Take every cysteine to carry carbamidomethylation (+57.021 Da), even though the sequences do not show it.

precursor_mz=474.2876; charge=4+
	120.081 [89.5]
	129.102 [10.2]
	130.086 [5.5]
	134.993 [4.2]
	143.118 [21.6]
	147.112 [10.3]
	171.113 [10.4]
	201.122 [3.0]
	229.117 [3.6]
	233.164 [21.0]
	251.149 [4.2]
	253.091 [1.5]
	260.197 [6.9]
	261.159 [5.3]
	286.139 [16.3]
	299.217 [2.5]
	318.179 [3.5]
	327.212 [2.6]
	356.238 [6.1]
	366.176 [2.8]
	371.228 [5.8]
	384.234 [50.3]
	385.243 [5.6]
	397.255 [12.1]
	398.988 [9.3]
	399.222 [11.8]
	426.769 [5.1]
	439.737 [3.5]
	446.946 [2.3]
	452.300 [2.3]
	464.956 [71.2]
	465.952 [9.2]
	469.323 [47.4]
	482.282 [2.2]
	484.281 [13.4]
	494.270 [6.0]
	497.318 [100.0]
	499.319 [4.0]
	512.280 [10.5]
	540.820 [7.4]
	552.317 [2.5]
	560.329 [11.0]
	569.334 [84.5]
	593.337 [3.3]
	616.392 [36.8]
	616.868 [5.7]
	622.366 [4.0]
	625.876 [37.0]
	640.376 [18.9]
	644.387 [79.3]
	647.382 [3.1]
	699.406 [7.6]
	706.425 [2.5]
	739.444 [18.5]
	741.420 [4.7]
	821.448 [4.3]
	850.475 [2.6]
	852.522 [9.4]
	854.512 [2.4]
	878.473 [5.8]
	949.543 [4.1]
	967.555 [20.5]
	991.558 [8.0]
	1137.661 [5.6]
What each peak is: 147.11 -> y_1 +K | 260.20 -> y_2 +L | 397.26 -> y_3 +H | 512.28 -> y_4 +D | 640.38 -> y_5 +K | 739.44 -> y_6 +V | 852.52 -> y_7 +L | 426.77 -> y_7++ | 967.56 -> y_8 +D | 484.28 -> y_8++ | 540.82 -> y_9++ +I | 1137.66 -> y_10 +G | 569.33 -> y_10++ | 625.88 -> y_11++ +I | 699.41 -> y_12++ +F | 327.21 -> b_3 +RGI | 384.23 -> b_4 +G | 497.32 -> b_5 +L | 644.39 -> b_6 +F | 129.10 -> y_1-H2O | 130.09 -> y_1-NH3 | 494.27 -> y_4-H2O | 622.37 -> y_5-H2O | 949.54 -> y_8-H2O | 560.33 -> y_10-H2O++ | 616.87 -> y_11-H2O++ | 299.22 -> a_3 | 356.24 -> a_4 | 469.32 -> a_5 | 616.39 -> a_6 | 143.12 -> int GI-CO | 171.11 -> int GI | 201.12 -> int ID-CO | 229.12 -> int ID | 233.16 -> int LF-CO | 251.15 -> int HL | 253.09 -> int DH | 261.16 -> int LF | 286.14 -> int GID | 318.18 -> int GLF | 366.18 -> int DHL | 399.22 -> int IGID | 120.08 -> imm(F)
Sequence: RGIGLFIGIDLVKDHLK
Estimated confidence: confident
Mods: none
Elemental formula: C88H148N24O22
Calculated mass: 1893.1200 Da
Precursor error: +0.7 ppm
Cleavages seen: 14 of 16
Taxon: Homo sapiens
Precursor neutral mass: 1893.121 Da
Stretches of unproven order: R1-I3

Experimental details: The sample material stems from Homo sapiens. Fragmentation technique: HCD.